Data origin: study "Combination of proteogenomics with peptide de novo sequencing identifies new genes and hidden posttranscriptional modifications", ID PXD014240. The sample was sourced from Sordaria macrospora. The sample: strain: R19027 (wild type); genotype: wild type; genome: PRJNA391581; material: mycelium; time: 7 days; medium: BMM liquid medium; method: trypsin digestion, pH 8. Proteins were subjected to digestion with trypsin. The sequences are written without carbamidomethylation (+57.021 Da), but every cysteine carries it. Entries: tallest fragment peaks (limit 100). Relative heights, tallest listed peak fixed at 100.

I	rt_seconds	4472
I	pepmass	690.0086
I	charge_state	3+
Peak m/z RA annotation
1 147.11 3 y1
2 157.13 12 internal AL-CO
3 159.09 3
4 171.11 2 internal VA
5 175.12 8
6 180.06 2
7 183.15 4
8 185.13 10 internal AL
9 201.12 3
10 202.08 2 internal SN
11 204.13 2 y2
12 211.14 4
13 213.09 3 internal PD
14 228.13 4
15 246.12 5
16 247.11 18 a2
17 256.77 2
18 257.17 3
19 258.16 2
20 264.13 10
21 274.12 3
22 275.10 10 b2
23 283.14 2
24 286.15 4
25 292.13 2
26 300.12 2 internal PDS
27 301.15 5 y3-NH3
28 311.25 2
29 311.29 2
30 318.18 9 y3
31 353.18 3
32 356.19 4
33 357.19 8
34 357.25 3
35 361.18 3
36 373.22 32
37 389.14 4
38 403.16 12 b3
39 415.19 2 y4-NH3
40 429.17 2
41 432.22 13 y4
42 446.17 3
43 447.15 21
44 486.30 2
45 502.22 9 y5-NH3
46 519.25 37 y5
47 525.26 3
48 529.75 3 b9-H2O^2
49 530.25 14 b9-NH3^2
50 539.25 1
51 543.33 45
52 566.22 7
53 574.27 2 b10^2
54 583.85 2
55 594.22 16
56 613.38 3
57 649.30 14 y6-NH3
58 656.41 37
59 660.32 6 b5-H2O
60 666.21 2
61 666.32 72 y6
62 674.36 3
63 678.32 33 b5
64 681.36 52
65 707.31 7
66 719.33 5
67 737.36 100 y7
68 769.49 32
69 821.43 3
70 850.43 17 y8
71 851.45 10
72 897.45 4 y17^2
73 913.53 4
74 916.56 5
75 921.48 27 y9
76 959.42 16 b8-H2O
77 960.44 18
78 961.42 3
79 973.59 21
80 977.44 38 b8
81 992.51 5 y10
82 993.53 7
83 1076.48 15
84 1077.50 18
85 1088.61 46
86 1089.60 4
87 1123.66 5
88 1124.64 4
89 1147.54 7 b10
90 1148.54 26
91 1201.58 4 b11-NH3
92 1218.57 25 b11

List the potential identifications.
[-17.0265]-QYQKFPDSVAALAFSNNGK
Chance of being right: 0.99
Could also be: none
Probably co-isolated: QYDGFLLGIPTR, charge 2, m/z 690.37; its peaks: y1 175.12, b2 292.13, y3 373.22, y5 543.33, y6 656.41, y7 769.49, y8 916.56, y10 1088.61